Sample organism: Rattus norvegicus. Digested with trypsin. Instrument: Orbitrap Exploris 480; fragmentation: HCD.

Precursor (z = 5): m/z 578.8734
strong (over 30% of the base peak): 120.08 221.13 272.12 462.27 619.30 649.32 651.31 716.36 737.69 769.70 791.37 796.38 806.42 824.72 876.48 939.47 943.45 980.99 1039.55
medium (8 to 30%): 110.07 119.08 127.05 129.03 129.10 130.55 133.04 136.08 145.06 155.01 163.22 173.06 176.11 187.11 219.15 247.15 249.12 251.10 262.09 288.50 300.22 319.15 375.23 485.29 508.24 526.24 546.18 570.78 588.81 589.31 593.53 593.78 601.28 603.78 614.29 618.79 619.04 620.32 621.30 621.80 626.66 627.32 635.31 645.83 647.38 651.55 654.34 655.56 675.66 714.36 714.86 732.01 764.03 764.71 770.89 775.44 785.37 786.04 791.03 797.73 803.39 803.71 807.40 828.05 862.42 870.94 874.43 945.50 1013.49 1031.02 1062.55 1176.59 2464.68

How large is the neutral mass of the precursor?
(m/z − 1.00728) × 5 = 2889.331 Da.

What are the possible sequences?
GDVFTC[+57.0215]SVM[+15.9949]HEALHNHYTQK[+57.0215]SISR, 0.90

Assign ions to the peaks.
120.08 immonium F, 876.48 y7, 737.69 y18^3+, 462.27 y4, 806.42 y13^2+, 1039.55 y8, 272.12 b3, 824.72 y20^3+, 939.47 y15^2+, 647.38 y5, 675.66 y16^3+, 136.08 immonium Y, 714.86 y11^2+ iso1, 870.94 y14^2+, 626.66 y15^3+, 645.83 y10^2+, 791.03 y19^3+, 862.42 y14-17^2+, 110.07 immonium H, 775.44 y6, 714.36 y11^2+, 588.81 y9^2+, 770.89 y12^2+, 1176.59 y9, 375.23 y3, 145.06 a2, 173.06 b2, 133.04 immonium C(cam)

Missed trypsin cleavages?
No, none.

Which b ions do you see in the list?
b2 and b3.